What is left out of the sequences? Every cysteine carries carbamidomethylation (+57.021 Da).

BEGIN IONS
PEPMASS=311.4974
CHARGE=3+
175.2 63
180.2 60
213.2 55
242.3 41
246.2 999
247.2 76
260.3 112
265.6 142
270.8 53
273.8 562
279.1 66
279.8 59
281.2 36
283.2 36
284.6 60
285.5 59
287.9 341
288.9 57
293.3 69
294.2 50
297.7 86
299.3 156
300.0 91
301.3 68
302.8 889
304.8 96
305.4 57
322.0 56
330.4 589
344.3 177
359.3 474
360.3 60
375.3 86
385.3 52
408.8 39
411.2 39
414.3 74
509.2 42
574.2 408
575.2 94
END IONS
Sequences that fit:
- YHLCIAR (0.99)
Mods: only the fixed ones | Calculated monoisotopic mass: 931.4698 Da | Backbone bonds with an ion: 5 of 6 | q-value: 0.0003
Fragment matches: y1 (175.2); y2 (246.2); y3 (359.3); y4²⁺ (260.3); y6²⁺ (385.3); b3 (414.3); b4 (574.2); b4²⁺ (287.9); b5²⁺ (344.3); b2-H2O (283.2); y3 isotope (360.3); b4 isotope (575.2)

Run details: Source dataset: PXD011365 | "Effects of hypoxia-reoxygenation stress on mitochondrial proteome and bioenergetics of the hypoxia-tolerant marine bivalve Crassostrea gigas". The sample was obtained from Magallana gigas. The digesting enzyme was trypsin. Low-resolution MS/MS; allow 0.5 m/z on fragment masses.